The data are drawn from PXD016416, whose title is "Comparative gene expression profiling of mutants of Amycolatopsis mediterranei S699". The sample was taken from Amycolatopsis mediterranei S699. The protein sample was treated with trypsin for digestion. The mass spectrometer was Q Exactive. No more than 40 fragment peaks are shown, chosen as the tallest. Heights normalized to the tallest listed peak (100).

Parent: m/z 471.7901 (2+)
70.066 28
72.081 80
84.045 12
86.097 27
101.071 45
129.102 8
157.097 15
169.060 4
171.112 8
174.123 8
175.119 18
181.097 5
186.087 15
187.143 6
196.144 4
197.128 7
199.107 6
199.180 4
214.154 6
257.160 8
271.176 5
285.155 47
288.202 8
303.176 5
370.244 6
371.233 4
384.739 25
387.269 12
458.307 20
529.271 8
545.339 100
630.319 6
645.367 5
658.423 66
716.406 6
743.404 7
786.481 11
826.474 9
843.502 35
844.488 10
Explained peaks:
* 72.081 = immonium V
* 84.045 = immonium Q-NH3
* 86.097 = immonium L/I
* 101.071 = immonium Q
* 129.102 = a2
* 157.097 = b2
* 171.112 = int AV
* 175.119 = y1
* 186.087 = int GQ
* 257.160 = a3
* 271.176 = y2-NH3
* 285.155 = b3
* 288.202 = y2
* 370.244 = y3-NH3
* 384.739 = y7-H2O(2+)
* 387.269 = y3
* 458.307 = y4
* 545.339 = y5
* 658.423 = y6
* 786.481 = y7
* 826.474 = y8-NH3
* 843.502 = y8
Peptide call: VGQISAVIR
P(correct): 0.99
Chemical formula: C41H75N13O12; Theoretical neutral mass: 941.5658 Da; Mass error: -0.2 ppm; Explained intensity: 82%; Bond coverage: 8 of 8; Order not fixed by the main ion series: none